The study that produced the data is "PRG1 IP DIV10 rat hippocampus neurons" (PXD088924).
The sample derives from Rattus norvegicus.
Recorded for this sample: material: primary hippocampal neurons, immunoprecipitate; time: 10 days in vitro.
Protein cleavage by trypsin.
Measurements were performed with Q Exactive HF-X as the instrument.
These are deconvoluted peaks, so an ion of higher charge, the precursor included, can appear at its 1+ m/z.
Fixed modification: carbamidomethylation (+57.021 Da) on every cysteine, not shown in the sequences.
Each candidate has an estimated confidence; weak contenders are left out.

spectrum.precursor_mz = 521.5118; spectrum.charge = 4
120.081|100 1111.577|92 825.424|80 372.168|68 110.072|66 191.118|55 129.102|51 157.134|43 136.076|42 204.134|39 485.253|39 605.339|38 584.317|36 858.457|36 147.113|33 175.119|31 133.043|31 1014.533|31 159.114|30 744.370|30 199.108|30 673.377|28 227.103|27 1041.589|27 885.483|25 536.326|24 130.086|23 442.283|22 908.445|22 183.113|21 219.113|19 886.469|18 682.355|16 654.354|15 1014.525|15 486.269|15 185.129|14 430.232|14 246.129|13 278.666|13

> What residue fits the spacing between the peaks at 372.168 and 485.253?
The residue mass of leucine or isoleucine (L/I) is 113.084, which matches the gap of 113.085.

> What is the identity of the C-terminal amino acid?
K = lysine.

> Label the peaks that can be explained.
y1 +K at 147.113 | y2 +G at 204.134 | y4 +PE at 430.232 | y8 at 885.483 | y9 +E at 1014.525 | y10 +P at 1111.577 | b3 +AYH at 372.168 | b4 +L at 485.253 | b5 +V at 584.317 | y1-H2O at 129.102 | y1-NH3 at 130.086 | internal PELDRA at 682.355 | immonium H at 110.072 | immonium C(cam) at 133.043 | immonium Y at 136.076

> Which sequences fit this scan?
AYHLVCLDPELDRAPEGK
Match confidence: 99%
Also possible: n/a

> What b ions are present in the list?
b3, b4 and b5.